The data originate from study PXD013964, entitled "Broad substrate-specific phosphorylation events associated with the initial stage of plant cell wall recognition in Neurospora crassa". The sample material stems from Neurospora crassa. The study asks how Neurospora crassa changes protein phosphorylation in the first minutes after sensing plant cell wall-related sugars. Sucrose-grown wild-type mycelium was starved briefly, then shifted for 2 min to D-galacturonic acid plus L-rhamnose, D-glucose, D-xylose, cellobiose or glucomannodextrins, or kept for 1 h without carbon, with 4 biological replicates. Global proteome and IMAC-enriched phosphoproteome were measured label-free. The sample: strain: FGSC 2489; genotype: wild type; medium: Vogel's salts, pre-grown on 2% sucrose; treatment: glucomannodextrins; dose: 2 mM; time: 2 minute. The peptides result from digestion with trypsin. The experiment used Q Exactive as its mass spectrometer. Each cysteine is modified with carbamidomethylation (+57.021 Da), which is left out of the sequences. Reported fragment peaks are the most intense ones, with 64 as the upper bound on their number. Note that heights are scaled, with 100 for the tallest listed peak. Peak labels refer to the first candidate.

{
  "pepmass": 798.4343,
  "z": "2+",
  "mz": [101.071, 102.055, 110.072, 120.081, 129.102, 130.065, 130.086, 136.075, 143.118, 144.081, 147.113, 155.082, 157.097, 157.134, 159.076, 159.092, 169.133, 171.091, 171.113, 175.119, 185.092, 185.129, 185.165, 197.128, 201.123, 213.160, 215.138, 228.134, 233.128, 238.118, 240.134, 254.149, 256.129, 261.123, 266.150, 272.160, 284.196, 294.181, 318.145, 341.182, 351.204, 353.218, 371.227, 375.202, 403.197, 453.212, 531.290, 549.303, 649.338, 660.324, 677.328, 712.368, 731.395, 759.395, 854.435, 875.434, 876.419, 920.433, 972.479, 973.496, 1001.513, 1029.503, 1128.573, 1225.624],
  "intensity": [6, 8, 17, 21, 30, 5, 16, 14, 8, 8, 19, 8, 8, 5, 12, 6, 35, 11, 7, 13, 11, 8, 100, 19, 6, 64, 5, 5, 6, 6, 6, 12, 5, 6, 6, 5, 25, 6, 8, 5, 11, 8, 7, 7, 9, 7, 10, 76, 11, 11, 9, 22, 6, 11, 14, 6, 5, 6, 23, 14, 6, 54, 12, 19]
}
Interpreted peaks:
147.113	y1 +K
294.181	y2 +F
351.204	y3 +G
549.303	y5 +PT
712.368	y6 +Y
875.434	y7 +Y
972.479	y8 +P
1029.503	y9 +G
1128.573	y10 +V
1225.624	y11 +P
213.160	b2 +VI
284.196	b3 +A
371.227	b4 +S
129.102	y1-H2O
130.086	y1-NH3
531.290	y5-H2O
353.218	b4-H2O
185.165	a2
155.082	internal-GP
157.097	internal-VG
157.134	internal-IA-CO
159.076	internal-AS
169.133	internal-PV-CO
185.092	internal-SP
185.129	internal-IA
197.128	internal-PV
233.128	internal-PY-CO
238.118	internal-ASP-H2O
254.149	internal-PVG
256.129	internal-ASP
261.123	internal-PY
272.160	internal-IAS
318.145	internal-GPY
341.182	internal-SPVG
403.197	internal-PTGF
677.328	internal-PVGPYY
120.081	immonium F
136.075	immonium Y
Proposed peptide: VIASPVGPYYPTGFK, probability 99%
Chemical formula: C78H114N16O20
Monoisotopic mass: 1594.8395 Da
Precursor mass error: +9.1 ppm
Intensity explained: 77%
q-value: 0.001
Protein: Branched-chain-amino-acid aminotransferase (ilv-6, Q7S699)
Protein's organism: Neurospora crassa
Neutral mass: 1594.854 Da
Peptide ends: one end was not made by the enzyme
Order not fixed by the main ion series: V1-I2, P11-T12